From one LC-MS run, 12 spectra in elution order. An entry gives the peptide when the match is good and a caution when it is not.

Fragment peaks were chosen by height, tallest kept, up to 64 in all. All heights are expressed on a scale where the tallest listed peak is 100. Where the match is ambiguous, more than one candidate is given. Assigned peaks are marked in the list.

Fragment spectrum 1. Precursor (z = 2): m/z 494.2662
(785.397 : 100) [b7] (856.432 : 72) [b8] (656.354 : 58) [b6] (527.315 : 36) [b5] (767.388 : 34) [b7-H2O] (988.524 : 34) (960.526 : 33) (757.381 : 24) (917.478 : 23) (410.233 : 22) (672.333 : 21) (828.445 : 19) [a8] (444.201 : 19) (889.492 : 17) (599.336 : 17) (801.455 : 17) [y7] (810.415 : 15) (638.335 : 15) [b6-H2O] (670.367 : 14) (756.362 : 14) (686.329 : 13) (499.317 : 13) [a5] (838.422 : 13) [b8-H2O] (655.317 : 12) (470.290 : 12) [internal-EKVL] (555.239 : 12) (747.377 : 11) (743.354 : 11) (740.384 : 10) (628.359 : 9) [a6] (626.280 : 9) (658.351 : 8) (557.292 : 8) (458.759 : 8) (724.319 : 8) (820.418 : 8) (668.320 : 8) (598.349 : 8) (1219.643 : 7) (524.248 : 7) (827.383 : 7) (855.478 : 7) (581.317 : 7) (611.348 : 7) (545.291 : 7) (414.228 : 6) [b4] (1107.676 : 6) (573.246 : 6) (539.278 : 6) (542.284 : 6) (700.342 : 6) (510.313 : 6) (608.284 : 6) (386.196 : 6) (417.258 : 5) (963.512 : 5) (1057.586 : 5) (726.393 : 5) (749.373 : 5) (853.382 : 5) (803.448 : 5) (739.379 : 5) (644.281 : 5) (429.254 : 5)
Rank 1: GEKVLEEAL
Match confidence: 0.99
Molecular formula: C43H74N10O16
Precursor error: -10.7 ppm
Bond coverage: 6 of 8
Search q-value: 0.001
Taxon: Homo sapiens
Measured neutral mass: 986.518 Da

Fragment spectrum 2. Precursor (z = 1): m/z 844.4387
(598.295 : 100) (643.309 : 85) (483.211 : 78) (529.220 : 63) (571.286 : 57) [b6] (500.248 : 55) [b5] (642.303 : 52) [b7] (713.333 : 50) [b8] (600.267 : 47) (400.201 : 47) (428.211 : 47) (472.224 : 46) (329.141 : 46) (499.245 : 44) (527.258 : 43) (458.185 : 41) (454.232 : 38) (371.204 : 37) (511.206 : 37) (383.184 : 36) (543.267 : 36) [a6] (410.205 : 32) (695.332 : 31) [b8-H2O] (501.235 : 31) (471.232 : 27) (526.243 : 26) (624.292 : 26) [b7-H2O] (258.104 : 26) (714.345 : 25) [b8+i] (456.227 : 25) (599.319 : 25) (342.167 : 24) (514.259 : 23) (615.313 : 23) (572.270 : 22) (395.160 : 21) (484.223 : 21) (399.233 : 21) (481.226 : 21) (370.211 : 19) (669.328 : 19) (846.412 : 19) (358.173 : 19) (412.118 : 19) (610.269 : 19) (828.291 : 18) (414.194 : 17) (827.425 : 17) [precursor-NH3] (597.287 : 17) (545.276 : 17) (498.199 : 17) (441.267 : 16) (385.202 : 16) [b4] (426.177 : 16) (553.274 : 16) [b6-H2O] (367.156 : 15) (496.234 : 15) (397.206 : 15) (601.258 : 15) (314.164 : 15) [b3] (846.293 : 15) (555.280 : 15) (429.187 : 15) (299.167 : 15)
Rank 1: LEAADAAAL
Match confidence: 0.60
Next best: LAEDAAAAI - 0.25; ALDEAAAAL - 0.05; QELEAAAL - 0.05
The fragments do not clearly separate these candidates.
Measured neutral mass: 843.431 Da

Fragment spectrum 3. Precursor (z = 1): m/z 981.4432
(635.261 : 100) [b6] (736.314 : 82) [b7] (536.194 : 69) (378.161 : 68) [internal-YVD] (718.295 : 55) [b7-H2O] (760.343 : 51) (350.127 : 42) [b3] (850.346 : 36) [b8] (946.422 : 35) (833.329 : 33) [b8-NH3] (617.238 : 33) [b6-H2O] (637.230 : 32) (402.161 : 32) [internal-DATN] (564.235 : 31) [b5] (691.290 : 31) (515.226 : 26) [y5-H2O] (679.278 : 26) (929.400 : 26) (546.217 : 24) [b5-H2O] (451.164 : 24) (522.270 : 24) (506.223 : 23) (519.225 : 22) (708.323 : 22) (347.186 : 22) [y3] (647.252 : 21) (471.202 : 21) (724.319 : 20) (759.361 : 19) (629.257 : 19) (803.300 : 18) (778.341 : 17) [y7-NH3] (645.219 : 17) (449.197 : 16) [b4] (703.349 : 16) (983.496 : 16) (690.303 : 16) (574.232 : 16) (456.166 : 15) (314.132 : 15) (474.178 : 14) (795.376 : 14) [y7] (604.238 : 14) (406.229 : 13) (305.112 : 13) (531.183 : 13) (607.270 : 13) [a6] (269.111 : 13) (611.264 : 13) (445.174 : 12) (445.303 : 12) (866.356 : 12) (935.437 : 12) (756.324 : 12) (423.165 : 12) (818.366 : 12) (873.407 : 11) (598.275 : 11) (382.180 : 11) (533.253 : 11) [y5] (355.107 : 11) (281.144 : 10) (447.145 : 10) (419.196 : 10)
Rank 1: GEYVDATNL
Match confidence: 0.99
Molecular formula: C42H64N10O17
Precursor error: -9.3 ppm
Bond coverage: 7 of 8
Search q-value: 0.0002
Taxon: Homo sapiens
Measured neutral mass: 980.436 Da

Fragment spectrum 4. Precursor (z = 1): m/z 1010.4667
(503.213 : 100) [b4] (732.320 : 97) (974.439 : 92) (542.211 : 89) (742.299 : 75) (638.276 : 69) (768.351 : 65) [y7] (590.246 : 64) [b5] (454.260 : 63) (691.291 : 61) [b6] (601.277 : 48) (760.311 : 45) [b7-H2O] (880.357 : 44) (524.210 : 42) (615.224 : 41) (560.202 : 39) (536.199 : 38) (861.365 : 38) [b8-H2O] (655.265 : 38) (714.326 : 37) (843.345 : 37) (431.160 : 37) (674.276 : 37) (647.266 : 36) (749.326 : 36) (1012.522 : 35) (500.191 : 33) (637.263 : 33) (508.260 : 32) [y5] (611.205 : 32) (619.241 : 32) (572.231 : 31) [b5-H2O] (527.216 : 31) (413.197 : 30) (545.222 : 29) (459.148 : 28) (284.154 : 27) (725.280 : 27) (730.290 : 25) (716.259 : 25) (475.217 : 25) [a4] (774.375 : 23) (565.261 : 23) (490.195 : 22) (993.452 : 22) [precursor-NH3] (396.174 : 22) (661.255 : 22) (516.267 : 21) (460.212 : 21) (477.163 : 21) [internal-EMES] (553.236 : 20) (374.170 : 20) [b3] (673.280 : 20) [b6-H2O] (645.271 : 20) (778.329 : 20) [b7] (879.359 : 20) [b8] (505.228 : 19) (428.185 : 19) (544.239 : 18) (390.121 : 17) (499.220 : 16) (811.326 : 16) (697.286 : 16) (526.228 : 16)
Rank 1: IEMESTSTL
Match confidence: 0.99
Molecular formula: C41H71N9O18S
Precursor error: -4.3 ppm
Bond coverage: 7 of 8
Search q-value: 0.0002
Taxon: Homo sapiens
Measured neutral mass: 1009.459 Da

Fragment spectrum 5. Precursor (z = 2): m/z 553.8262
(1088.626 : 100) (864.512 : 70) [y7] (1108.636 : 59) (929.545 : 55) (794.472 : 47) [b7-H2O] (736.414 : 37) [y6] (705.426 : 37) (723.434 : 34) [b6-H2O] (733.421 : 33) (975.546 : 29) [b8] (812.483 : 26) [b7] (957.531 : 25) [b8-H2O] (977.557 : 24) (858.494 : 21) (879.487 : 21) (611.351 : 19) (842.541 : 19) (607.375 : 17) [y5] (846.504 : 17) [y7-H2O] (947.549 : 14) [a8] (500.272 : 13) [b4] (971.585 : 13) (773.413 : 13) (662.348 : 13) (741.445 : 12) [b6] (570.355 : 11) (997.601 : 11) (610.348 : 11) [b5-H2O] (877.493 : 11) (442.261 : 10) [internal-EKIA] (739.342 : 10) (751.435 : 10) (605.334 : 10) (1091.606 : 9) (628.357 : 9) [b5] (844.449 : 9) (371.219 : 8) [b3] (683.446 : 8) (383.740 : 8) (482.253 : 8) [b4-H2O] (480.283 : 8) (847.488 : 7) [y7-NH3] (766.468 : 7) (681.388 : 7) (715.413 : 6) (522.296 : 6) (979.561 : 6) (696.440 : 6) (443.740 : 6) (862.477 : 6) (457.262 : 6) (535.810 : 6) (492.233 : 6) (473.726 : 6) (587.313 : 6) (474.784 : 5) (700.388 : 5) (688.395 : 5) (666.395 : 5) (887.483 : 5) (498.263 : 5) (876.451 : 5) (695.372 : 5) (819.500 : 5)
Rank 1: ELKEKIAYL
Match confidence: 0.99
Molecular formula: C52H87N11O15
Precursor error: -0.4 ppm
Bond coverage: 7 of 8
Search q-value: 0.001
Taxon: Homo sapiens
Measured neutral mass: 1105.638 Da

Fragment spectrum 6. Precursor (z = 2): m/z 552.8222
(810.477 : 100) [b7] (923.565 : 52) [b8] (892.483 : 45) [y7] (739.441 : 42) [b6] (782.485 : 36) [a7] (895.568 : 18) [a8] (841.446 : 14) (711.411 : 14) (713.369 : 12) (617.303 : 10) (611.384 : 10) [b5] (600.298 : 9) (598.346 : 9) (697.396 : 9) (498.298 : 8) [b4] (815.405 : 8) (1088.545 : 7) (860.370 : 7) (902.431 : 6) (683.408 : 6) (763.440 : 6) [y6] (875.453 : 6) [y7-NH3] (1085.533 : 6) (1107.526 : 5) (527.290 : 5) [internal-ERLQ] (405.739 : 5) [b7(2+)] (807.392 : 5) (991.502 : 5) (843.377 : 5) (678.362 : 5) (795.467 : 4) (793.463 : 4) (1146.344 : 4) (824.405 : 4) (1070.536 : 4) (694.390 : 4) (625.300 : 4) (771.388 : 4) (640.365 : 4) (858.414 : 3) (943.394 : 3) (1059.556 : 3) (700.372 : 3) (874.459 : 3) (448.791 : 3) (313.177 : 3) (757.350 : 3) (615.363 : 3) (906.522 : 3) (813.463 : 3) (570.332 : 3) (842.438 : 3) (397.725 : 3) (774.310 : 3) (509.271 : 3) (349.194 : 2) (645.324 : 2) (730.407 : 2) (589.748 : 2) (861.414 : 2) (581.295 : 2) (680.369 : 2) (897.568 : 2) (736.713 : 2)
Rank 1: LVERLQALY
Match confidence: 0.99
Molecular formula: C51H85N13O14
Precursor error: -3.7 ppm
Bond coverage: 7 of 8
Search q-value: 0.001
Taxon: Homo sapiens
Measured neutral mass: 1103.630 Da

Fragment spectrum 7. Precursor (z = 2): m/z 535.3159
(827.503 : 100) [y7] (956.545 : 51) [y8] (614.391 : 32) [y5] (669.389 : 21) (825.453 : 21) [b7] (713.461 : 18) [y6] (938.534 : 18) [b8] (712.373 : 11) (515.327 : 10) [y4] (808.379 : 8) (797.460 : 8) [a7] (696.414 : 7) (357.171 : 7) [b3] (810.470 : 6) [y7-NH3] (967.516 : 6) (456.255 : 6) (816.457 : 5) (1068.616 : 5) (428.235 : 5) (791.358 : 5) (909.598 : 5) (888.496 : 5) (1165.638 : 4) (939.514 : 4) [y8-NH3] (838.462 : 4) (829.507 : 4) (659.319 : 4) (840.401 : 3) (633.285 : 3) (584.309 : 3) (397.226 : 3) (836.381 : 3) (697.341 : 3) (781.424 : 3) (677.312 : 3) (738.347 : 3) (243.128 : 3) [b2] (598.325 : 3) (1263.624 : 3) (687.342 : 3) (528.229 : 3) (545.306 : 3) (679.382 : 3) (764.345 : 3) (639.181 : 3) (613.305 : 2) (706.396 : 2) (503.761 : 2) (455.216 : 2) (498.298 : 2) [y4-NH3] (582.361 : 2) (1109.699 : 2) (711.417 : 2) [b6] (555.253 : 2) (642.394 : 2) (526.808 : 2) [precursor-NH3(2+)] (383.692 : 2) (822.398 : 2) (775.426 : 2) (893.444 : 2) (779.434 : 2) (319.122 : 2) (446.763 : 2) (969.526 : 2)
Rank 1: IENVVRNIL
Match confidence: 0.99
Molecular formula: C47H84N14O14
Precursor error: -11.1 ppm
Bond coverage: 8 of 8
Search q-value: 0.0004
Measured neutral mass: 1068.617 Da

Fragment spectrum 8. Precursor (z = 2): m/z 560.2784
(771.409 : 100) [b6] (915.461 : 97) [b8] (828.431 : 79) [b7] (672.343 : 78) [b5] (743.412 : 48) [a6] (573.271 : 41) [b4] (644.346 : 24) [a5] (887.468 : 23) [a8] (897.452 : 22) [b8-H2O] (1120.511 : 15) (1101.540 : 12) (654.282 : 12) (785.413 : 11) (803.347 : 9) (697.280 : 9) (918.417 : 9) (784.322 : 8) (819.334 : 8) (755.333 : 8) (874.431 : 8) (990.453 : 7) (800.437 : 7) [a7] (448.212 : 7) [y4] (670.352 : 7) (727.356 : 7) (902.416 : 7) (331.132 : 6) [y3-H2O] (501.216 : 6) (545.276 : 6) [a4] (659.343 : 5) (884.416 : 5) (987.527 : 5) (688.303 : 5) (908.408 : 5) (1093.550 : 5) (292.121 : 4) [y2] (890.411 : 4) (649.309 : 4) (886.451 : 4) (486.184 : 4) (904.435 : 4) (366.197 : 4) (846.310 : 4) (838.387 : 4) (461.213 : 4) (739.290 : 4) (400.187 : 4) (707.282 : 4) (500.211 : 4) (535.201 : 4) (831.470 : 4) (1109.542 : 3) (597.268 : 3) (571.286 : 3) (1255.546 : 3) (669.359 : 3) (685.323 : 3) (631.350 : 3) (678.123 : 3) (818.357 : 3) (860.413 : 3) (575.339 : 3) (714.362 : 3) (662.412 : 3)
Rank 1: RTWEVVGSW
Match confidence: 0.99
Molecular formula: C52H74N14O14
Precursor error: -7.7 ppm
Bond coverage: 5 of 8
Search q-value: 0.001
Taxon: Homo sapiens
Measured neutral mass: 1118.542 Da

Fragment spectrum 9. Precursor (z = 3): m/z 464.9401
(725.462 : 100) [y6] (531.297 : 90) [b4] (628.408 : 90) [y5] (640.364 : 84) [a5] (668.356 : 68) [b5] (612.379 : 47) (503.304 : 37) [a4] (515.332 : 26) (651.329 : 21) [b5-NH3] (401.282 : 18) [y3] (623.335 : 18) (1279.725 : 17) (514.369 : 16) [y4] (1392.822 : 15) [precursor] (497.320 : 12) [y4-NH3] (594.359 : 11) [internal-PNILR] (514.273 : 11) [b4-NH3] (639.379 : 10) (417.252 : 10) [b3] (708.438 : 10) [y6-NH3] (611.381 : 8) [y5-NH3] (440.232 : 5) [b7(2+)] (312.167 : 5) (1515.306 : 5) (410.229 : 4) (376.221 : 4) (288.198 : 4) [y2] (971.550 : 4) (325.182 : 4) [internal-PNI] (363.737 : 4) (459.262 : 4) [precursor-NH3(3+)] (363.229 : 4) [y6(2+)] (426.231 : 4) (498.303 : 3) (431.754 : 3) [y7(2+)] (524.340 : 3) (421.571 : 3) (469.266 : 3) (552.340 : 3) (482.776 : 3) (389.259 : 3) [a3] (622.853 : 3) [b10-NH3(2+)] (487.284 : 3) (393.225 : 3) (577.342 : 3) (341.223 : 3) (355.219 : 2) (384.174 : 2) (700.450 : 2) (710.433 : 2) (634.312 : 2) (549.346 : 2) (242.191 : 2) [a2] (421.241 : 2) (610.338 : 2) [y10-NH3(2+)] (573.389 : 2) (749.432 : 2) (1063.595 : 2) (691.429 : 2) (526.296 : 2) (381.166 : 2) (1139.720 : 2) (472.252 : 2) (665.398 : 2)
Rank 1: RLFNHPNILRL
Match confidence: 0.99
Molecular formula: C64H105N21O14
Precursor error: -11.8 ppm
Bond coverage: 7 of 10
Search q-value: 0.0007
Taxon: Homo sapiens
Measured neutral mass: 1391.798 Da

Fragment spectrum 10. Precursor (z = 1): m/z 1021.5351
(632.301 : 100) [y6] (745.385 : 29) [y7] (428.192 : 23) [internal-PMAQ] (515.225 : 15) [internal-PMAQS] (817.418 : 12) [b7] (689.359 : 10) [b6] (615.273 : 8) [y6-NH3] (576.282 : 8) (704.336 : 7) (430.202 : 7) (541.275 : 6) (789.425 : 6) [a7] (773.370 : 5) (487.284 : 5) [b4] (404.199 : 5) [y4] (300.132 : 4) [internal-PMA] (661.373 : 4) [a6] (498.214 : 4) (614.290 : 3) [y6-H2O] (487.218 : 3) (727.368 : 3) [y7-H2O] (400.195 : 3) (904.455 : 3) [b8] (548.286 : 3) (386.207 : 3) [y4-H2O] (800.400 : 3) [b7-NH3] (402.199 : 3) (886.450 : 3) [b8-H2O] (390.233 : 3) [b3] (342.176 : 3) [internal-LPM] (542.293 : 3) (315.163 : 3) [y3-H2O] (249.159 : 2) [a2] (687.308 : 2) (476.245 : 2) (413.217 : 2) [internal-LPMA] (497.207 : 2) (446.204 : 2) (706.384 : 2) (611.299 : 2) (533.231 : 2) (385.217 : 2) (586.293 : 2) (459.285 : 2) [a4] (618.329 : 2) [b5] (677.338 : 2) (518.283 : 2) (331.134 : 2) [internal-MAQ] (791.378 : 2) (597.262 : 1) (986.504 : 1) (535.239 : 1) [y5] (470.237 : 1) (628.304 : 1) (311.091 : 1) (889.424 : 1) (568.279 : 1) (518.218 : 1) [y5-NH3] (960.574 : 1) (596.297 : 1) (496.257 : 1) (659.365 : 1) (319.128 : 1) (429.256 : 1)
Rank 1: LYLPMAQSV
Match confidence: 0.99
Molecular formula: C47H76N10O13S
Precursor error: -3.5 ppm
Bond coverage: 7 of 8
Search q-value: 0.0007
Taxon: Homo sapiens
Measured neutral mass: 1020.528 Da

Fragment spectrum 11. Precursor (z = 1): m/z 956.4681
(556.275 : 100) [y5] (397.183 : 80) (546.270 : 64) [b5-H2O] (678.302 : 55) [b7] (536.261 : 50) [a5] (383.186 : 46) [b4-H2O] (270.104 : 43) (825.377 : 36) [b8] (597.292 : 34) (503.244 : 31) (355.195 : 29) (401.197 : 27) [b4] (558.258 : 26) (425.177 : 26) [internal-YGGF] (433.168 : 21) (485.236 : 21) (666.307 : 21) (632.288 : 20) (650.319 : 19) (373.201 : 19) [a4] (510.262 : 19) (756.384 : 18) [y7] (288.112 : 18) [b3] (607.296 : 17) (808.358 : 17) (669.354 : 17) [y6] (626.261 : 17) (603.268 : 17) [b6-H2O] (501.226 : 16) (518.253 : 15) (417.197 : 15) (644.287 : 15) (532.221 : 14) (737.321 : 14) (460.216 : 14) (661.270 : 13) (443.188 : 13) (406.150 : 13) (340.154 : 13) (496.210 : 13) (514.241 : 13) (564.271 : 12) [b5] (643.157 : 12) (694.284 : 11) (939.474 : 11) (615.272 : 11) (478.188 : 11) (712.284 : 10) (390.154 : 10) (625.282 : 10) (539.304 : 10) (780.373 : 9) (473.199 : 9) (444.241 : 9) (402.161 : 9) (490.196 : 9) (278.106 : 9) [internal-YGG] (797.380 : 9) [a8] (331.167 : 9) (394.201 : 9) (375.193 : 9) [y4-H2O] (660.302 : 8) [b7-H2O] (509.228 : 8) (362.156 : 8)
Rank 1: AESIYGGFL
Match confidence: 0.99
Molecular formula: C45H65N9O14
Precursor error: -4.5 ppm
Bond coverage: 6 of 8
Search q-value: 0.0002
Taxon: Homo sapiens
Measured neutral mass: 955.461 Da

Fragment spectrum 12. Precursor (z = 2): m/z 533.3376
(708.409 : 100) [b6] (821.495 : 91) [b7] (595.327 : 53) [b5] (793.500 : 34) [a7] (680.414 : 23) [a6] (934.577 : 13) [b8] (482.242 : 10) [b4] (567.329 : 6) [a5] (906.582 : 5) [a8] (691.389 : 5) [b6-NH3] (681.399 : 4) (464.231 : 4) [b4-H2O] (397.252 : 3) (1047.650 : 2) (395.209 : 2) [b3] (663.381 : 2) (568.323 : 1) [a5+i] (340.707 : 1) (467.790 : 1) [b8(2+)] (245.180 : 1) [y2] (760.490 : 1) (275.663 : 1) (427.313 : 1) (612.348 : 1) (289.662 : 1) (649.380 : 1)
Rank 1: RTHSLLLLL
Match confidence: 0.99
Molecular formula: C49H88N14O12
Precursor error: -9.3 ppm
Bond coverage: 6 of 8
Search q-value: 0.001
Taxon: Homo sapiens
Measured neutral mass: 1064.661 Da

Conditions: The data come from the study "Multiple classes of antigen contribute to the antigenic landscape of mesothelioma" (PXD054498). The sample derives from Homo sapiens. Sample details: material: pleural effusion cells; clinical group: epithelioid malignant pleural mesothelioma; extract: HLA class I peptides (W6/32 immunoprecipitation). Prep note: protease digestion skipped. Instrument: Bruker Daltonics timsTOF series.